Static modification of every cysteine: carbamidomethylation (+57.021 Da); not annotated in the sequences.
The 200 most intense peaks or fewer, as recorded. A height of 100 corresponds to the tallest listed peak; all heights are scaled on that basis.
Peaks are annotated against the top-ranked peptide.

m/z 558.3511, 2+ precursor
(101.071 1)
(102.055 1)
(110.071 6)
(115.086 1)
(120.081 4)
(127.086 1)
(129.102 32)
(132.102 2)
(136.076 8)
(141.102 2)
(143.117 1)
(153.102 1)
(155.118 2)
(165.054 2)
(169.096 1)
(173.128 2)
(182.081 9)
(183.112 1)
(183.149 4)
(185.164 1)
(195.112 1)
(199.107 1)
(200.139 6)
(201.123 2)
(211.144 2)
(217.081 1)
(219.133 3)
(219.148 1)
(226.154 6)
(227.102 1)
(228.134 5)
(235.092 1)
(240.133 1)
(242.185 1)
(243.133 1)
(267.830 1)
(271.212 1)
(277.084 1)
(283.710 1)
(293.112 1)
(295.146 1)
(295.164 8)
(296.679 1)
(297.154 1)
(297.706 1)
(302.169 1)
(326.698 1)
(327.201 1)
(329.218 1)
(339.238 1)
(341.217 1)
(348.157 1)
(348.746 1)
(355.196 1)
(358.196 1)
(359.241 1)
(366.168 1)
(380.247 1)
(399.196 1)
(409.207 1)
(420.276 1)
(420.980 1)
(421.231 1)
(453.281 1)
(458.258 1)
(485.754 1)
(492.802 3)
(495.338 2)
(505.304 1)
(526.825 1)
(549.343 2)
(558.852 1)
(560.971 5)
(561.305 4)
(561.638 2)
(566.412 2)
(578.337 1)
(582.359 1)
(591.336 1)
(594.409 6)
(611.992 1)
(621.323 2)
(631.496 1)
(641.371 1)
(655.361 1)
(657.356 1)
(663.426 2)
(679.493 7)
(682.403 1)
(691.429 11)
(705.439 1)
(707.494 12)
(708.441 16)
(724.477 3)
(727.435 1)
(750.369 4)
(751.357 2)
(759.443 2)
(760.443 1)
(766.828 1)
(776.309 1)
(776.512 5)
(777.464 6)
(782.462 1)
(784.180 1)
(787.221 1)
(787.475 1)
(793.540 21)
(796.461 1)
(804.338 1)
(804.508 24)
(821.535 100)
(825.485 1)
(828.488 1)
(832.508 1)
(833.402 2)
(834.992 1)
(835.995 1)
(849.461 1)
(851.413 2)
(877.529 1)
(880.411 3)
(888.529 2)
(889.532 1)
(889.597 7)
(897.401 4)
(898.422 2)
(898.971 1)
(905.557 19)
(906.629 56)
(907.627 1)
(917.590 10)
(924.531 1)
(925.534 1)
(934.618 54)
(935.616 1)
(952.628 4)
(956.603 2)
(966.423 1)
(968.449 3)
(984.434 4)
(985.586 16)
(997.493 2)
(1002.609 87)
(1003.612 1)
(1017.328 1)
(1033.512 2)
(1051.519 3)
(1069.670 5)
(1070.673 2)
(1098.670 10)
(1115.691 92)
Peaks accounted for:
b7 821.535
precursor 1115.691
y8 1002.609
a8 906.629
b8 934.618
b7-NH3 804.508
a7 793.540
y7 905.557
y8-NH3 985.586
b6 707.494
b8-NH3 917.590
y1 182.081
imm. Y 136.076
y2 295.164
a6 679.493
b5 594.409
int. IN-CO 200.139
y6 777.464
int. PK 226.154
int. IN 228.134
a2 183.149
precursor-H2O++ 549.343
y7-NH3 888.529
b2 211.144
b4 495.338
a5 566.412
y3 409.207
y7++ 453.281
b5++ 297.706
int. VIN 327.201
b3 339.238
y8 M+1 1003.612
a8 M+1 907.627
int. INL 341.217
y7-NH3 M+1 889.532
b8 M+1 935.616
Peptide call: LPKRVINLY (99%)
PTMs: none
Chemical formula: C53H90N14O12
Backbone bonds with an ion: 8 of 8
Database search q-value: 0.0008
Precursor neutral mass: 1114.688 Da
Residues whose order the peaks leave open: none

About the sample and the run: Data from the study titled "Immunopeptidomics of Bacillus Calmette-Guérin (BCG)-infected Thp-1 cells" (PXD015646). The sample: organism: Homo sapiens infected with Mycobacterium bovis BCG; strain: THP-1; material: macrophage-like cells (PMA-differentiated); treatment: infection with BCG-GFP; extract: HLA class I-bound peptides (W6/32 immunoprecipitation); fraction: pooled even HPLC fractions. These peptides were analyzed without prior protease digestion. Acquisition was done on Orbitrap Fusion Lumos.